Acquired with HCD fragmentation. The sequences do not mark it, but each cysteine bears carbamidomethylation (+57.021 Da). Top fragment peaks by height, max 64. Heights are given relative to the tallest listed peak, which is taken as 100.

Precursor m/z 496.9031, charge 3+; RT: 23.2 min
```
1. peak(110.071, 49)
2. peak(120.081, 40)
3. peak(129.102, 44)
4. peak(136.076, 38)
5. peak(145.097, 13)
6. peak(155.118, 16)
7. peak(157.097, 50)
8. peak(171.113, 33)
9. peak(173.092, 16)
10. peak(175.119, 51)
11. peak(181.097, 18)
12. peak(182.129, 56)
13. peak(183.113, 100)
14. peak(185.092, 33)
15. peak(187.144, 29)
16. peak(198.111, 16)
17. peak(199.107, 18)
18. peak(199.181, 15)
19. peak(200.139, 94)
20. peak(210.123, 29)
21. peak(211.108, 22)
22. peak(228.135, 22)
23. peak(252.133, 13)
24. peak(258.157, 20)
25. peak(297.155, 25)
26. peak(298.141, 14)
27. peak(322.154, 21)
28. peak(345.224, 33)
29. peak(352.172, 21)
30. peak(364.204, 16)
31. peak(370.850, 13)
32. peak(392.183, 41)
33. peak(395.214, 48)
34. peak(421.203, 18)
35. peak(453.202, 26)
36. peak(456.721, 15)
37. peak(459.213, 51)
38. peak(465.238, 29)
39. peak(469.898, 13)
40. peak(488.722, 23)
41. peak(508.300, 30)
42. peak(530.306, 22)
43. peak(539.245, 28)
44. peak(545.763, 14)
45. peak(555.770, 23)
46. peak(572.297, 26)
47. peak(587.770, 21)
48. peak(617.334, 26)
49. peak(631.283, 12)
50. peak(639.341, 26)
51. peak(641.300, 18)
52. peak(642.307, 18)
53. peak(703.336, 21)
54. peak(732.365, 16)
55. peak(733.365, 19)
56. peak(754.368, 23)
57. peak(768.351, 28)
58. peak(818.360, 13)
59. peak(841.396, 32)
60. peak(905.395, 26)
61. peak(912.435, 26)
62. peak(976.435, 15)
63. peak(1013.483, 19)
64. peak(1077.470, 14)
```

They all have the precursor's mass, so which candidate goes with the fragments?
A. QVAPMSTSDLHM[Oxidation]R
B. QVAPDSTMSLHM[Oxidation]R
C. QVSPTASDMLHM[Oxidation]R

C.

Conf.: 99%
Ion assignments:
* 175.119 = y1
* 322.154 = y2
* 459.213 = y3
* 572.297 = y4
* 703.336 = y5
* 352.172 = y5^2+
* 818.360 = y6
* 905.395 = y7
* 453.202 = y7^2+
* 976.435 = y8
* 488.722 = y8^2+
* 539.245 = y9^2+
* 587.770 = y10^2+
* 392.183 = y10^3+
* 631.283 = y11^2+
* 228.135 = b2
* 258.157 = y2-CH4SO
* 395.214 = y3-CH4SO
* 508.300 = y4-CH4SO
* 639.341 = y5-CH4SO
* 754.368 = y6-CH4SO
* 841.396 = y7-CH4SO
* 421.203 = y7-CH4SO^2+
* 912.435 = y8-CH4SO
* 456.721 = y8-CH4SO^2+
* 1013.483 = y9-CH4SO
* 555.770 = y10-CH4SO^2+
* 210.123 = b2-H2O
* 211.108 = b2-NH3
* 297.155 = b3-H2O
* 298.141 = b3-NH3
* 768.351 = b8-H2O
* 200.139 = a2
* 110.071 = immonium H